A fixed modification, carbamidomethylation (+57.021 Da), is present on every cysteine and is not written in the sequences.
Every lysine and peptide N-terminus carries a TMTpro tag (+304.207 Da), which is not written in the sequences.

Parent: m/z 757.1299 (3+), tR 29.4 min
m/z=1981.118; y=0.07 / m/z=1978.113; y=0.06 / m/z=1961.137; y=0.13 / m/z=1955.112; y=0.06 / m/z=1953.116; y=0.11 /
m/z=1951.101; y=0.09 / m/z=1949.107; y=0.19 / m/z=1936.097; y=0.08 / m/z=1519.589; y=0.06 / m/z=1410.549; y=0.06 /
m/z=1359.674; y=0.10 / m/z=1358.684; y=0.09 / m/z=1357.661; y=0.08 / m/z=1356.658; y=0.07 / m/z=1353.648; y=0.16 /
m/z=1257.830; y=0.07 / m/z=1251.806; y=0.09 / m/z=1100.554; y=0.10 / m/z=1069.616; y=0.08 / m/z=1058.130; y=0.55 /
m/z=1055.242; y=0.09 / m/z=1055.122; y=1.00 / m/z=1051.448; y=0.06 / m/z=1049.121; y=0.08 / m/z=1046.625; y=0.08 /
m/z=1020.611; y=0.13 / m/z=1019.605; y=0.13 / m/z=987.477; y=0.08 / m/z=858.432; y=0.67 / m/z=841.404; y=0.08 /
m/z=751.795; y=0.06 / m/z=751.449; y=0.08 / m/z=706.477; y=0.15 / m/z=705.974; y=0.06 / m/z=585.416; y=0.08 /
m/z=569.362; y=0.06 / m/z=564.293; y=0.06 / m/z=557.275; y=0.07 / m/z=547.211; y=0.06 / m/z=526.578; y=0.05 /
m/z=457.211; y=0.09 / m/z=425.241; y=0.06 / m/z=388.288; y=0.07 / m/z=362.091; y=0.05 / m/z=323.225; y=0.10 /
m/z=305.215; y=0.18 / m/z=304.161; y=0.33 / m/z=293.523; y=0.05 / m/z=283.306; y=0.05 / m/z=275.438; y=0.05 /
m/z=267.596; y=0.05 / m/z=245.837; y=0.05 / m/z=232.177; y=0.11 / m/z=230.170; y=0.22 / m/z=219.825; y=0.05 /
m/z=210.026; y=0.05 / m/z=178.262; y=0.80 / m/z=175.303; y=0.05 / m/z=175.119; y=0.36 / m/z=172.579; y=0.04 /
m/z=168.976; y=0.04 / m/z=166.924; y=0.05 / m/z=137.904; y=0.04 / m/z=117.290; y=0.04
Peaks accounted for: 175.119 y1, 304.161 y2, 858.432 y7, 987.477 y8, 1100.554 y9, 585.416 b2++, 706.477 b4++, 841.404 y7-NH3, 751.449 precursor-NH3+++, 305.215 tag ion
Assignment: KKLEPQTVEER
How sure: 0.99
PTMs: only the fixed ones; Molecular formula: C82[13C]21H176N20[15N]6O29; Theoretical neutral mass: 2268.3623 Da; Precursor error: +2.4 ppm; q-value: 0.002; Protein match: Obscurin (Obscn, A2AAJ9); Residues: 2425-2435; Measured neutral mass: 2268.368 Da

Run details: Taxonomy: Mus musculus. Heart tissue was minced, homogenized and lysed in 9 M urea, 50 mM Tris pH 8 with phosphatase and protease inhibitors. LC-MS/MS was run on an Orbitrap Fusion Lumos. Conditions of this sample: material: heart. The peptides result from digestion with trypsin. Fragment spectra were generated by HCD and measured on Orbitrap Fusion Lumos.